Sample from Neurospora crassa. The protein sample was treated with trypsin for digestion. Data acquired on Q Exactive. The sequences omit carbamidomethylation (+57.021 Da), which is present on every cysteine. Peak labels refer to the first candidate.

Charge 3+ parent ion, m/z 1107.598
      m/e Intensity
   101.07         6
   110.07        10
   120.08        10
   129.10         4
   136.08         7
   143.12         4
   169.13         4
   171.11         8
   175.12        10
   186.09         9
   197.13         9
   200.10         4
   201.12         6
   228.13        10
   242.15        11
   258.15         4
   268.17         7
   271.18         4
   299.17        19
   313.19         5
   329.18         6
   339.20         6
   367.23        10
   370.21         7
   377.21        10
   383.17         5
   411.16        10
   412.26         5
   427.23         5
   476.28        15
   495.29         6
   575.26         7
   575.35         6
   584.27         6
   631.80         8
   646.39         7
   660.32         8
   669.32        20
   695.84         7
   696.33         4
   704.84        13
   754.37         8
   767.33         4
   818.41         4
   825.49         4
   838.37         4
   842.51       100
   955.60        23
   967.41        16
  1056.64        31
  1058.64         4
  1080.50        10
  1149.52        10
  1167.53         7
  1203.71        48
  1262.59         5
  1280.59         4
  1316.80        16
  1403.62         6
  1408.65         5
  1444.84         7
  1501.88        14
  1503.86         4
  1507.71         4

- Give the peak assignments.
  y1+ (175.12), y3+ (377.21), y4+ (476.28), y5+ (575.35), y6+ (646.39), y8+ (842.51), y9+ (955.60), y10+ (1056.64), y11+ (1203.71), y12+ (1316.80), y13+ (1444.84), y14+ (1501.88), b4+ (411.16), b8+ (767.33), b9+ (838.37), b10+ (967.41), b11+ (1080.50), b12+ (1167.53), b12++ (584.27), b14++ (669.32), b15++ (704.84), b16++ (754.37), b18++ (818.41), y8-NH3+ (825.49), b12-H2O+ (1149.52), b12-H2O++ (575.26), b13-H2O+ (1262.59), b13-H2O++ (631.80), b14-H2O++ (660.32), b15-H2O++ (695.84), a4+ (383.17), int LG-CO (143.12), int PV-CO (169.13), int LG (171.11), int GQ (186.09), int PV (197.13), int AGA (200.10), int LS (201.12), int GAV (228.13), int QL (242.15), int SLG (258.15), int PVA (268.17), int LGQ (299.17), int AGAL (313.19), int SLGA (329.18), int PVAV (367.23), int ALGQ (370.21), int LGQL (412.26), Q immonium (101.07), H immonium (110.07), F immonium (120.08)

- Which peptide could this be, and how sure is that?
  SDAHPSTAAELSLGAVAGALGQLFTIPVAVVTTR
How sure: almost certain

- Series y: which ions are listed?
  y1, y3, y4, y5, y6, y8, y9, y10, y11, y12, y13 and y14.

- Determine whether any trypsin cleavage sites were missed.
  No, none.

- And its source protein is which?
  Peroxisomal adenine nucleotide transporter 1 (NCU00316, Q7RZP8), residues 117 to 150.

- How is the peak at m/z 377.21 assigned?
  That's y3+ at m/z 377.21, in other words the last 3 residues (TTR), charge 1+.